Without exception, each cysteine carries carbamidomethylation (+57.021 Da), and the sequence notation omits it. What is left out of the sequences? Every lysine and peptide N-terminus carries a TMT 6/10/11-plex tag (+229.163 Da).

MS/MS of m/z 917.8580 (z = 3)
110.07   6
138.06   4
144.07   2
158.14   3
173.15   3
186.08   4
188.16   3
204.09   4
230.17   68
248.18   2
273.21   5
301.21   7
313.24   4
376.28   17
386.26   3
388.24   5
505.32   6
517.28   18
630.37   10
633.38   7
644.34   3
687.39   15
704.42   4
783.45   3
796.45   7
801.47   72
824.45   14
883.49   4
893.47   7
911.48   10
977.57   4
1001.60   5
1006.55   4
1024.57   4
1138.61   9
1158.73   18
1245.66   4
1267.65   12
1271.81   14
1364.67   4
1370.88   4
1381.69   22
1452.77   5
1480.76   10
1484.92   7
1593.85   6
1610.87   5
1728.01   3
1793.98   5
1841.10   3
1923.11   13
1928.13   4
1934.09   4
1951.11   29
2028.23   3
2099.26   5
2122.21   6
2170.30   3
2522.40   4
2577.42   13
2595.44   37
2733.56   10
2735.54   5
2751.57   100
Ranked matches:
1. ASELGHSLNENVLKPAQEK: 0.99
Mods: only the fixed ones; Chemical formula: C112[13C]12H206N29[15N]3O37; Mass error: -0.5 ppm; Explained intensity: 81%; Bonds covered: 18 of 18; Protein: ADP-ribosylation factor GTPase-activating protein 1 (ARFGAP1, Q8N6T3); Protein positions: 240-258; Organism: Homo sapiens; Observed mass: 2750.552 Da
Fragment annotation: 110.07 [H immonium]; 230.17 [whole tag]; 273.21 [a1]; 301.21 [b1]; 376.28 [y1]; 388.24 [b2]; 505.32 [y2]; 517.28 [b3]; 630.37 [b4]; 633.38 [y3]; 687.39 [b5]; 704.42 [y4]; 783.45 [y5-18]; 796.45 [a6]; 801.47 [y5]; 824.45 [b6]; 883.49 [a7]; 893.47 [b7-18]; 911.48 [b7]; 1006.55 [b8-18]; 1024.57 [b8]; 1138.61 [b9]; 1158.73 [y6]; 1267.65 [b10]; 1271.81 [y7]; 1364.67 [b11-17]; 1370.88 [y8]; 1381.69 [b11]; 1452.77 [a12]; 1480.76 [b12]; 1484.92 [y9]; 1593.85 [b13]; 1728.01 [y11]; 1841.10 [y12]; 1923.11 [a14]; 1928.13 [y13]; 1934.09 [b14-17]; 1951.11 [b14]; 2122.21 [y15]; 2751.57 [p]

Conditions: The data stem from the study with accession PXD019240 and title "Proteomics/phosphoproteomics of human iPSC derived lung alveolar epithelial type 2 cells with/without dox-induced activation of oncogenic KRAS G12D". The sample originates from Homo sapiens. Experimental condition: strain: iPSC line with NKX2-1 GFP and SFTPC tdTomato reporters; material: iPSC-derived alveolar epithelial type 2 cells; genotype: doxycycline-inducible KRAS G12D in AAVS1; extract: whole proteome; tmt mix: doxycycline vs vehicle. Digested with trypsin. MS/MS acquired on Q Exactive HF-X. The software merged each recognised isotope cluster into one peak at charge 1.